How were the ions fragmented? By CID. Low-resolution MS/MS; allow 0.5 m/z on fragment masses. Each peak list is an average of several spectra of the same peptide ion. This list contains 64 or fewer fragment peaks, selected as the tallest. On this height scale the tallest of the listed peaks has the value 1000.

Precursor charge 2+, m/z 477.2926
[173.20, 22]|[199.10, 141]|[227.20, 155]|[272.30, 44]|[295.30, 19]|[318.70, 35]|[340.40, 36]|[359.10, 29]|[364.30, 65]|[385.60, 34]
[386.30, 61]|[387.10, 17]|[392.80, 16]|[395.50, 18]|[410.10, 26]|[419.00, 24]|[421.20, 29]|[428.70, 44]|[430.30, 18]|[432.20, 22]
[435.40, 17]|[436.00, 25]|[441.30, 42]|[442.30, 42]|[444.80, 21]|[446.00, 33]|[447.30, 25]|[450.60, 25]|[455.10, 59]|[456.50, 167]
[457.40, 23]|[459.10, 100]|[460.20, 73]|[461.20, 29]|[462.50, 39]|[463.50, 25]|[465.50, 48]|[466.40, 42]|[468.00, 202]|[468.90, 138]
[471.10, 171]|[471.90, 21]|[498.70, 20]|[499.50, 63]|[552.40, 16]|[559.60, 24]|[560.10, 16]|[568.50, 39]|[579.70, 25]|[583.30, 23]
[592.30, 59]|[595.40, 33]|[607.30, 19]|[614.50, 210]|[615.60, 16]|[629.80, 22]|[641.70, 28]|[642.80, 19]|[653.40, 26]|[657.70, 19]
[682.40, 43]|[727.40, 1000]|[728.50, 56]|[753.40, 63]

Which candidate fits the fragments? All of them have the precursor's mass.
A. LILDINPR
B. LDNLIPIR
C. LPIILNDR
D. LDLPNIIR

A
Matched fragment ions of the b and y series: 12 for A, 4 for B, 1 for C and 1 for D.

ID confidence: very strong, 99%
Peak annotations:
* 199.10 = a2
* 227.20 = b2
* 272.30 = y2
* 340.40 = b3
* 386.30 = y3
* 387.10 = y3 13C
* 468.00 = parent-H2O++
* 568.50 = b5
* 614.50 = y5
* 615.60 = y5 13C
* 682.40 = b6
* 727.40 = y6
* 728.50 = y6 13C